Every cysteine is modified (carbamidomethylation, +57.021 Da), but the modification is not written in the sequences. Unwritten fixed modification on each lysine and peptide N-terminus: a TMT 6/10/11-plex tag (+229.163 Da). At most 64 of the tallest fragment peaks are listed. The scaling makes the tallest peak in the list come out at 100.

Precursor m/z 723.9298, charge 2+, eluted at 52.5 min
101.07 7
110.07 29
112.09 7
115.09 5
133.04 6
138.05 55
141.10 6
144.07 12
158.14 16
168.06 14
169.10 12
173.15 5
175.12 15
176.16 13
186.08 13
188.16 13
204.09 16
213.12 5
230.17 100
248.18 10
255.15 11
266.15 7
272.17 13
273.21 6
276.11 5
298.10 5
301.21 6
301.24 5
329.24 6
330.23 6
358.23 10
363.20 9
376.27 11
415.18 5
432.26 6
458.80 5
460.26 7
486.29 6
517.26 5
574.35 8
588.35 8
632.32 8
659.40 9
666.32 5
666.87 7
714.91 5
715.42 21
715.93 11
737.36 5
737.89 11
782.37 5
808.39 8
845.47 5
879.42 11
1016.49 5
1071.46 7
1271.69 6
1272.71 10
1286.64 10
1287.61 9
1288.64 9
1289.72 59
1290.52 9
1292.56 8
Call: VKETVCPR - 75%
Neutral mass: 1445.845 Da
Peaks accounted for:
175.12,y1
272.17,y2
632.32,y5
329.24,b1
458.80,b4^2
588.35,b6^2
255.15,y2-17
415.18,y3-17
301.24,a1
714.91,prec-18^2
715.42,prec-17^2
112.09,imm(R-17)
133.04,imm(C(cam))
230.17,whole tag

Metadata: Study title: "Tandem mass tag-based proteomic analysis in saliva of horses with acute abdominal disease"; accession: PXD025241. Sampled organism(s): Equus caballus. Sample conditions: material: saliva; mixed conditions: acute abdominal disease and healthy horses with pooled internal standard. The peptides result from digestion with trypsin. These spectra were measured on Q Exactive Plus.